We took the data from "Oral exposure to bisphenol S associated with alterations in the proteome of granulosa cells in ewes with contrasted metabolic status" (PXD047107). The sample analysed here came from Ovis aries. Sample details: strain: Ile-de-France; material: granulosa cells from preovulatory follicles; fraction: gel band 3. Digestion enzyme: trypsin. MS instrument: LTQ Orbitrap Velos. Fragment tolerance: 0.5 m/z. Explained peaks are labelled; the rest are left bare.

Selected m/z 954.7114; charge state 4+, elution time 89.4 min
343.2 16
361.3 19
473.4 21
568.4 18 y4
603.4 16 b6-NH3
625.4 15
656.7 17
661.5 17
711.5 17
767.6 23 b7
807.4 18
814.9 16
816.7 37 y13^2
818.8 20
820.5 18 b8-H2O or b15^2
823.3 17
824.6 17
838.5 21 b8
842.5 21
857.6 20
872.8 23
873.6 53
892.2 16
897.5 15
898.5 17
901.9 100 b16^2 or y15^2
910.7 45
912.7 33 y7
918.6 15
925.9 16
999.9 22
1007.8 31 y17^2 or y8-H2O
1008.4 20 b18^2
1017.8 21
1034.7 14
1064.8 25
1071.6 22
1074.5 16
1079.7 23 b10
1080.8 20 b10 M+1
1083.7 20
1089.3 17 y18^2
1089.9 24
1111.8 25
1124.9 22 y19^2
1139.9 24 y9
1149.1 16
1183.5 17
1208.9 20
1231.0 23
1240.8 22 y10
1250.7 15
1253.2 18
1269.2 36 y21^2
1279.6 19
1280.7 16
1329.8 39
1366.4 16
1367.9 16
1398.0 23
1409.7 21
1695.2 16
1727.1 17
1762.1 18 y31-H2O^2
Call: FQSSAVM(+15.99)ALQEAC(+57.02)EAYLVGLFEDTNLC(+57.02)AIHAK(+57.02)R, low, 40% or FQSSAVM(+15.99)ALQEAC(+57.02)EAYLVGLFEDTNLC(+57.02)AIH(+57.02)AKR, very low, 25%
The peaks do not settle the modification site.
Observed mass: 3814.816 Da